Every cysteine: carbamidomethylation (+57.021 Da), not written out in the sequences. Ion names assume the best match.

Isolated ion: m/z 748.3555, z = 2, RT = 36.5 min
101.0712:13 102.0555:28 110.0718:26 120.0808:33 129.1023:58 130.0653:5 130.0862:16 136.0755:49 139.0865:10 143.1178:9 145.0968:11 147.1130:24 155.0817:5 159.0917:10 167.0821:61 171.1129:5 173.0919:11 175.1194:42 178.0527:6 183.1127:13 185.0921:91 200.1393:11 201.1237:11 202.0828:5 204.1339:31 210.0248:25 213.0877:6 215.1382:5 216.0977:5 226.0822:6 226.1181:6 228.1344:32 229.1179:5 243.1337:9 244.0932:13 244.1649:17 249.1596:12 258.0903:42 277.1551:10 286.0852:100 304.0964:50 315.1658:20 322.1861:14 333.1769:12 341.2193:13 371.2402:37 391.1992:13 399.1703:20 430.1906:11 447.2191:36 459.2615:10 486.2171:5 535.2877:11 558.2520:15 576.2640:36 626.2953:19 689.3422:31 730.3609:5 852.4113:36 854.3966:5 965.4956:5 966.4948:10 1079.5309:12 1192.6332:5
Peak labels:
147.1130,y1 +K
204.1339,y2 +G
333.1769,y3 +E
447.2191,y4 +N
576.2640,y5 +E
689.3422,y6 +I
852.4113,y7 +Y
965.4956,y8 +L
1079.5309,y9 +N
1192.6332,y10 +L
304.0964,b2 +[Carbamyl]-EM
129.1023,y1-H2O
130.0862,y1-NH3
315.1658,y3-H2O
430.1906,y4-NH3
558.2520,y5-H2O
286.0852,b2-H2O
399.1703,b3-H2O
626.2953,b5-H2O
200.1393,int. LN-CO
215.1382,int. IE-CO
216.0977,int. EN-CO
226.0822,int. EN-H2O
228.1344,int. LN
243.1337,int. IE
244.0932,int. EN
249.1596,int. LY-CO
277.1551,int. LY
341.2193,int. LNL
391.1992,int. NLY
486.2171,int. IENE
102.0555,imm(E)
136.0755,imm(Y)
Proposed peptide: [Carbamyl]-EMLNLYIENEGK
Posterior probability: 0.99
Other possibilities: none close
PTMs: carbamylation on the N-terminus | Chemical formula: C64H102N16O23S | Precursor error: -4.0 ppm | Taxon: Homo sapiens | Stretches of unproven order: E1-M2

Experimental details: Material from Homo sapiens was analysed. Sample details: material: ejaculated spermatozoa. Proteins were digested with trypsin. Fragmented using HCD.